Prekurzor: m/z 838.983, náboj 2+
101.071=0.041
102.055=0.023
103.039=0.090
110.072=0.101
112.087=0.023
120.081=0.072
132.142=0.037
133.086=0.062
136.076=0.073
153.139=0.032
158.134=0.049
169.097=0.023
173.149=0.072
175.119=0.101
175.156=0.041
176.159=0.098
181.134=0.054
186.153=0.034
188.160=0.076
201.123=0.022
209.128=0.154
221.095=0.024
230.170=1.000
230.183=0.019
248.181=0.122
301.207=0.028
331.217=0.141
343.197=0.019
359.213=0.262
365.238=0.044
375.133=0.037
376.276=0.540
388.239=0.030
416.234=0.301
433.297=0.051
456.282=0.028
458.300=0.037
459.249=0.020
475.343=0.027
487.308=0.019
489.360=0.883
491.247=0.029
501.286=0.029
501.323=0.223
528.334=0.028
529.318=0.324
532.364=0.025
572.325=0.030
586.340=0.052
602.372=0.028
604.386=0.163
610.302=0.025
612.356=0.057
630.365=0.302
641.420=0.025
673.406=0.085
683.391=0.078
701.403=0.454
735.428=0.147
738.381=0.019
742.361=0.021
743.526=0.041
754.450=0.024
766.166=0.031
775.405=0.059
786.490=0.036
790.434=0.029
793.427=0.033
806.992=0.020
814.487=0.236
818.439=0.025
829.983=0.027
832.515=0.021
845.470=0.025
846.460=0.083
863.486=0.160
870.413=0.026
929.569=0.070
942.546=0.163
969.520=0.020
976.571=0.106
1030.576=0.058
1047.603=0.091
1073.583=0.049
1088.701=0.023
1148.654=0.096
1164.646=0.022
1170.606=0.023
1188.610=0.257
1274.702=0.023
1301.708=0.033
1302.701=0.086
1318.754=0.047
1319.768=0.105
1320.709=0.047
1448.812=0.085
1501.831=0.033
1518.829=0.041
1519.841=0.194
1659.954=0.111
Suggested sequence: (tmt)-EGITAIQMDIK(tmt)
Confidence in the match: 99%
Modified residues: a TMT 6/10/11-plex tag on the N-terminus and a TMT 6/10/11-plex tag on K11 | Monoisotopic mass: 1675.9584 Da | Backbone bonds with an ion: 10 of 10 | Species: Staphylococcus aureus | Neutral mass: 1675.951 Da
Assigned peaks: 101.071 -> imm Q, 102.055 -> imm E, 230.170 -> intact tag, 331.217 -> a(1), 343.197 -> internal GITA, 359.213 -> b(1), 375.133 -> internal QMD, 376.276 -> y(1), 388.239 -> a(2), 416.234 -> b(2), 489.360 -> y(2), 501.323 -> a(3), 529.318 -> b(3), 602.372 -> a(4), 604.386 -> y(3), 612.356 -> b(4)-H2O, 630.365 -> b(4), 673.406 -> a(5), 683.391 -> b(5)-H2O, 701.403 -> b(5), 735.428 -> y(4), 786.490 -> a(6), 814.487 -> b(6), 829.983 -> parent-H2O++, 845.470 -> y(5)-H2O, 846.460 -> y(5)-NH3, 863.486 -> y(5), 942.546 -> b(7), 976.571 -> y(6), 1030.576 -> y(7)-NH3, 1047.603 -> y(7), 1073.583 -> b(8), 1148.654 -> y(8), 1170.606 -> b(9)-H2O, 1188.610 -> b(9), 1301.708 -> b(10), 1318.754 -> y(10)

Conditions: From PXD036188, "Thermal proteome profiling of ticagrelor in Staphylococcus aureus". Species: Staphylococcus aureus. Digestion of the proteins employed trypsin. Data were collected on Q Exactive.